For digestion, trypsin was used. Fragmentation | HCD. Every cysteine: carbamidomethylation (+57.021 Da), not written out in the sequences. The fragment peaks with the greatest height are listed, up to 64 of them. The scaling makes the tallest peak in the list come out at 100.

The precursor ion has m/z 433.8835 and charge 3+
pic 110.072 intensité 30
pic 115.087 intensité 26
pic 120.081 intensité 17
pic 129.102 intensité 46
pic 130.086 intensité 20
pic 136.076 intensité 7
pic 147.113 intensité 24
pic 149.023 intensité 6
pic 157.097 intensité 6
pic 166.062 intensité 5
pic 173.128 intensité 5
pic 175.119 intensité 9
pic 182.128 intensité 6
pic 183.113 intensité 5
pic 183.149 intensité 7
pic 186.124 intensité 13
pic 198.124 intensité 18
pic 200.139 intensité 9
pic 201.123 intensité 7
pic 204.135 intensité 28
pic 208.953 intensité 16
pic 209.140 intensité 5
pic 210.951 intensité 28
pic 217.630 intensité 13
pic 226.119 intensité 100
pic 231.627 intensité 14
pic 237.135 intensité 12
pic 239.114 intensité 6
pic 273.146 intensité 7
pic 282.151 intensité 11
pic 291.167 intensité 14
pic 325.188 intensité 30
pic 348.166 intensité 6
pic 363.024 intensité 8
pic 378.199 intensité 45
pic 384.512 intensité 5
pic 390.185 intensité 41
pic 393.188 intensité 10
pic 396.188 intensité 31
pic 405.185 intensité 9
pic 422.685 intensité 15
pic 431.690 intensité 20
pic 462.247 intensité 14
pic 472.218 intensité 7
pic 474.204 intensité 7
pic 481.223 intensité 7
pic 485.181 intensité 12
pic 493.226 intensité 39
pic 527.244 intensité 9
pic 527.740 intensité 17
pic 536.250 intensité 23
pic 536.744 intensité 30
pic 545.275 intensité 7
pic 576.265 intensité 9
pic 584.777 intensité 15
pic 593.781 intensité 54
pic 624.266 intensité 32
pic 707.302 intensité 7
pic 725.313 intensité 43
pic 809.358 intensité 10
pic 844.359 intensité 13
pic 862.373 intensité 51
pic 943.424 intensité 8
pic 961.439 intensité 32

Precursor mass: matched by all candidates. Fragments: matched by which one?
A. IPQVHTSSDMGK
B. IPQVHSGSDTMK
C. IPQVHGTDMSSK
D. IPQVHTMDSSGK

Result: D, IPQVHTMDSSGK. Number of matched b and y ions: 9 for A, 7 for B, 7 for C and 12 for D.

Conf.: near certain
Peak assignments: internal-PQ at 226.119, y11 2+ at 593.781, y8 at 862.373, y1-H2O at 129.102, y4 at 378.199, y7 at 725.313, y5 at 493.226, y6 at 624.266, y9 at 961.439, y11 3+ at 396.188, immonium H at 110.072, y10-NH3 2+ at 536.744, internal-PQV at 325.188, y2 at 204.135, y1 at 147.113, y10-H2O 2+ at 536.250, y8 2+ at 431.690, y1-NH3 at 130.086, internal-PQ-CO at 198.124, y11-H2O 2+ at 584.777, y8-H2O 2+ at 422.685, internal-PQVH at 462.247, y3 at 291.167, y8-H2O at 844.359, y2-H2O at 186.124, internal-HTMD at 485.181, internal-VH at 237.135, y9-H2O at 943.424, y9-H2O 2+ at 472.218, y7-H2O at 707.302, y9 2+ at 481.223, a2 at 183.149, internal-HT at 239.114, internal-VH-CO at 209.140